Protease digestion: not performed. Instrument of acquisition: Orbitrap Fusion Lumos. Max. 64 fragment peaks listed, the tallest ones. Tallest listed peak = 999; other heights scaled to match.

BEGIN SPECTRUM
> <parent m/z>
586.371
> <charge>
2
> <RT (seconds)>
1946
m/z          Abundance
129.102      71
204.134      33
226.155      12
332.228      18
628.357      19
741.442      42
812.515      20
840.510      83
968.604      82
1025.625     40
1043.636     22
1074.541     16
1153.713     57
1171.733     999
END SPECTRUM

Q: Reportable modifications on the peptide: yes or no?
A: No modifications to list.

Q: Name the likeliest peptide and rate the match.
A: RVMQIIVKGK (high, 99%)

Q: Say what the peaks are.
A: precursor (1171.733) | b7 (840.510) | b8 (968.604) | y1-H2O (129.102) | b6 (741.442) | b9 (1025.625) | y2 (204.134) | a7 (812.515) | b5 (628.357) | y3 (332.228)

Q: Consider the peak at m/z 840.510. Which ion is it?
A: m/z 840.510 is identified as b7, representing the first 7 residues (RVMQIIV), charge 1+.

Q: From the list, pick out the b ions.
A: b5, b6, b7, b8 and b9.